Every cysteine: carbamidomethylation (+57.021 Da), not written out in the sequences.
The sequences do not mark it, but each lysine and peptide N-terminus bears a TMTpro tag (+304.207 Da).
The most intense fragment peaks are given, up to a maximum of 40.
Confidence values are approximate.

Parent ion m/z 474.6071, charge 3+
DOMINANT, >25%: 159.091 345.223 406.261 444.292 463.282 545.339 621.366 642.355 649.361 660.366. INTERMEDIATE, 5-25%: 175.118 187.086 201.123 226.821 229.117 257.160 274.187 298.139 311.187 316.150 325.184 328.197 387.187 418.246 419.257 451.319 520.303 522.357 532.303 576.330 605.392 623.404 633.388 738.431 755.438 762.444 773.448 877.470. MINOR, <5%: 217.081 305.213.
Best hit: TGWLDTVAVR - 0.99
Modified residues: only the fixed ones | Bond coverage: 9 of 9 | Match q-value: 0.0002 | Order not shown by the fragments: none
Peak assignments: imm W at 159.09 | y1 at 175.12 | int TV at 201.12 | int DT at 217.08 | int LD at 229.12 | y2-NH3 at 257.16 | y2 at 274.19 | int DTV-H2O at 298.14 | tag ion at 305.21 | int DTV at 316.15 | y3-NH3 at 328.20 | y3 at 345.22 | int DTVA at 387.19 | b1 at 406.26 | y4 at 444.29 | b2 at 463.28 | y5 at 545.34 | a3 at 621.37 | y6-H2O at 642.36 | b3 at 649.36 | y6 at 660.37 | y7-H2O at 755.44 | b4 at 762.44 | y7 at 773.45 | b5 at 877.47

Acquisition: Proteins were cut into peptides with trypsin. The mass spectrometer was Orbitrap Fusion Lumos.